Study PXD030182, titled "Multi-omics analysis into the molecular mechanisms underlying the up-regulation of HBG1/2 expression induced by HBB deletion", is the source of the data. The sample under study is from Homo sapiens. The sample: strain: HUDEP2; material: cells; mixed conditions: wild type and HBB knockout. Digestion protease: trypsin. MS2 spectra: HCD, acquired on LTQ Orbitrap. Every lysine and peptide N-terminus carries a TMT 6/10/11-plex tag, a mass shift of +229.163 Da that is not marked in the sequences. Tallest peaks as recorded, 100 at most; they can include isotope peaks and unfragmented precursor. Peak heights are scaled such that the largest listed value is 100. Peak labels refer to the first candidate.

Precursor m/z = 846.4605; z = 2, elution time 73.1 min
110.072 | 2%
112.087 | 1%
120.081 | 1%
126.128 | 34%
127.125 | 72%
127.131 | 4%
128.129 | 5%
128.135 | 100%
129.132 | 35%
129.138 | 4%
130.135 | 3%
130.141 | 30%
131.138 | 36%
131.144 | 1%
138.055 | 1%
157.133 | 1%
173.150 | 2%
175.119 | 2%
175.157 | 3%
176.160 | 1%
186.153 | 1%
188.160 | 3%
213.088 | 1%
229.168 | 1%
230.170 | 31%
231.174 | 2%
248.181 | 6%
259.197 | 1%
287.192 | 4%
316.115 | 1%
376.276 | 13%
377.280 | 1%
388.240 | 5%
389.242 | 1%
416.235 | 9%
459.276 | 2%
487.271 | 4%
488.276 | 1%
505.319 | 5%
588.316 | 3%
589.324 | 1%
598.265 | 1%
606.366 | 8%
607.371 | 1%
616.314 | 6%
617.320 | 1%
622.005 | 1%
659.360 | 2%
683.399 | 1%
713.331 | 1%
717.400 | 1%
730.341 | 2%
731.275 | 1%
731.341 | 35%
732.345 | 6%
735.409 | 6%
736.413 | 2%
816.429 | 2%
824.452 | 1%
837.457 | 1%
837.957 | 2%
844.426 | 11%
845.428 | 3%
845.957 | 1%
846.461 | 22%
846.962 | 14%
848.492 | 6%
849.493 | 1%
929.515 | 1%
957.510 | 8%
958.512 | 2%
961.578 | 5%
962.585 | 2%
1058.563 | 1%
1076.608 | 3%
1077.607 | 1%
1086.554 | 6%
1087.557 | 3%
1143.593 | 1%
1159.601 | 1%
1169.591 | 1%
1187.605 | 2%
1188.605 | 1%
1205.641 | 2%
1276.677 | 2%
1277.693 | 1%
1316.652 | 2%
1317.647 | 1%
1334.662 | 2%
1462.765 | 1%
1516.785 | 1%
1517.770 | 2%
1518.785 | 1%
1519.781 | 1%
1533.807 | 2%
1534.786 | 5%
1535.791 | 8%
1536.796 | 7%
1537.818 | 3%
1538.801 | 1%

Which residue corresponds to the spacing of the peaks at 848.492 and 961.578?
The interval measures 113.086 and matches leucine or isoleucine (L/I), residue mass 113.084.

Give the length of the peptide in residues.
Length: 11 residues.

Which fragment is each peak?
y1 +K at 376.276 | y2 +E at 505.319 | y3 +T at 606.366 | y4 +E at 735.409 | y5 +L at 848.492 | y6 +I at 961.578 | y7 +D at 1076.608 | y8 +E at 1205.641 | y9 +A at 1276.677 | b1 +G at 287.192 | b2 +E at 416.235 | b3 +A at 487.271 | b4 +E at 616.314 | b5 +D at 731.341 | b6 +I at 844.426 | b7 +L at 957.510 | b8 +E at 1086.554 | b9 +T at 1187.605 | b10 +E at 1316.652 | y4-H2O at 717.400 | b5-H2O at 713.331 | b9-H2O at 1169.591 | a1 at 259.197 | a2 at 388.240 | a3 at 459.276 | a4 at 588.316 | a6 at 816.429 | a7 at 929.515 | a8 at 1058.563 | a9 at 1159.601 | precursor-H2O++ at 837.457 | precursor++ at 846.461 | AED internal at 316.115 | cleaved tag at 230.170 | reporter at 126.128 | reporter at 127.125 | reporter at 127.131 | reporter at 128.129 | reporter at 128.135 | reporter at 129.132 | reporter at 129.138 | reporter at 130.135 | reporter at 130.141 | reporter at 131.138 | reporter at 131.144 | cleaved tag iso1 at 231.174 | y1 iso1 at 377.280 | a2 iso1 at 389.242 | b3 iso1 at 488.276 | a4 iso1 at 589.324 | y3 iso1 at 607.371 | b4 iso1 at 617.320 | b5 iso1 at 732.345 | y4 iso1 at 736.413 | precursor-H2O++ iso1 at 837.957 | b6 iso1 at 845.428 | precursor++ iso1 at 846.962 | y5 iso1 at 849.493 | b7 iso1 at 958.512 | y6 iso1 at 962.585 | y7 iso1 at 1077.607 | b8 iso1 at 1087.557 | b9 iso1 at 1188.605 | b10 iso1 at 1317.647

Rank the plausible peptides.
GEAEDILETEK [99%]

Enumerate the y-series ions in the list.
y1, y2, y3, y4, y5, y6, y7, y8 and y9.